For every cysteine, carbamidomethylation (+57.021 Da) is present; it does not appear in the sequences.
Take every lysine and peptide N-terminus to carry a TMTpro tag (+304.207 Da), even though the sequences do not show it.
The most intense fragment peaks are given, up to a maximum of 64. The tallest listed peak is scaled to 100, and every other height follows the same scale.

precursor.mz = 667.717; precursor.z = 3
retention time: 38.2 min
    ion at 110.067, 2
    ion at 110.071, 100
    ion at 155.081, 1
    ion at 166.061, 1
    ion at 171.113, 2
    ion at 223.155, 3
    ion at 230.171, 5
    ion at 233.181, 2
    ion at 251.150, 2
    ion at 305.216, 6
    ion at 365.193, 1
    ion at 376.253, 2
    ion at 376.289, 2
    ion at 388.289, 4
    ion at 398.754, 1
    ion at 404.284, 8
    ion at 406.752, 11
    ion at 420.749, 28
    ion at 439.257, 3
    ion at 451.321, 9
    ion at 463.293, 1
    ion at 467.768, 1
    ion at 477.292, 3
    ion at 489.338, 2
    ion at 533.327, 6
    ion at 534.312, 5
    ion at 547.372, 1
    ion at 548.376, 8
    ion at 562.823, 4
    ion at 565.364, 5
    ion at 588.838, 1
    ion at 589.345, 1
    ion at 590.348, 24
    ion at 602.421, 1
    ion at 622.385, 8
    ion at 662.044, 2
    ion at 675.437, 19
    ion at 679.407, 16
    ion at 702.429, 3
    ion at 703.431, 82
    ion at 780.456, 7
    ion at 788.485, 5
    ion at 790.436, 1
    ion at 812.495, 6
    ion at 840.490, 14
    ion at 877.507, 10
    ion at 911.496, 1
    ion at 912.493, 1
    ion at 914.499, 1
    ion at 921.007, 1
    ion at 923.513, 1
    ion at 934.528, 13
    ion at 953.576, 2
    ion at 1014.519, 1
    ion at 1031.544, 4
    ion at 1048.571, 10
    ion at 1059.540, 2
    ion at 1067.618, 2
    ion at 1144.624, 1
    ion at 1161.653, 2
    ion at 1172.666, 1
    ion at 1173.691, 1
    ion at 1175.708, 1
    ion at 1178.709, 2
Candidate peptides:
1. VEGLHINGPTGGNK | 99%
Modifications: only the fixed ones
Cleavages seen: 13 of 13
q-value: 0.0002
Labelled peaks: 110.071 imm(H), 155.081 internal GP, 171.113 internal GL, 223.155 internal LH-28, 251.150 internal LH, 305.216 tag ion, 365.193 internal HIN, 376.289 a1, 404.284 b1, 420.749 b5(2+), 439.257 y6(2+), 451.321 y1, 467.768 y7(2+), 477.292 b6(2+), 533.327 b2, 534.312 b7(2+), 562.823 b8(2+), 565.364 y2, 590.348 b3, 622.385 y3, 662.044 precursor-17(3+), 675.437 a4, 679.407 y4, 703.431 b4, 780.456 y5, 790.436 y13-18(2+), 812.495 a5, 840.490 b5, 877.507 y6, 934.528 y7, 953.576 b6, 1031.544 y8-17, 1048.571 y8, 1067.618 b7, 1144.624 y9-17, 1161.653 y9

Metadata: Sample organism: Homo sapiens. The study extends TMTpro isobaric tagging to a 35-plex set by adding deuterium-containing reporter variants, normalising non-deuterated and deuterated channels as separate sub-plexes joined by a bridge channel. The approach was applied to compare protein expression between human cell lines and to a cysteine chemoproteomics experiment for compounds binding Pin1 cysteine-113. The sample: material: cells. Digest: trypsin. Fragmentation = HCD.